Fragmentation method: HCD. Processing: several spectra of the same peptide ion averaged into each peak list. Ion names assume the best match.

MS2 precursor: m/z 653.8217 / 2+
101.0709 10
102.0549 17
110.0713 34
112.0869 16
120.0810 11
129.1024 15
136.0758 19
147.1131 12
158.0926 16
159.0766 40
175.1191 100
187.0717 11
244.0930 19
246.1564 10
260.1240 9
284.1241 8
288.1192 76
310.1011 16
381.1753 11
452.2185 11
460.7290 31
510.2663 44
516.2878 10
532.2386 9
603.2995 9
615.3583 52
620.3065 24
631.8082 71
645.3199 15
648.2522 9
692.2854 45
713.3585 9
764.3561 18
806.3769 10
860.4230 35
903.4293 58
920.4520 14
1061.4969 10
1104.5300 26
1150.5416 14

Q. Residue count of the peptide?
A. Peptide length = 13 residues.

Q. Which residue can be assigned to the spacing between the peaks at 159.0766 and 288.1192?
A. The peaks are 129.0426 apart, matching glutamate (E) with residue mass 129.0426.

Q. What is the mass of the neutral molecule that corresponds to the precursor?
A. 1305.629 Da. Working: subtract the proton mass 1.00728 from the m/z, then multiply by 2.

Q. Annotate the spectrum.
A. 101.0709: imm(Q), 102.0549: imm(E), 112.0869: imm(R-NH3), 158.0926: y1-NH3+, 159.0766: b2+, 175.1191: y1+, 187.0717: GE internal, 246.1564: y2+, 260.1240: a3+, 288.1192: b3+, 452.2185: y9-NH3++, 460.7290: y9++, 510.2663: y10++, 516.2878: y5+, 603.2995: y12++, 615.3583: y6+, 692.2854: b7+, 806.3769: y8-NH3+, 903.4293: y9-NH3+, 920.4520: y9+, 1061.4969: b11+

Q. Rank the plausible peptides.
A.
  TGEVPADVAAQAR with a sodium ion in place of a proton (+21.982 Da); the site is not settled [near certain, 99%]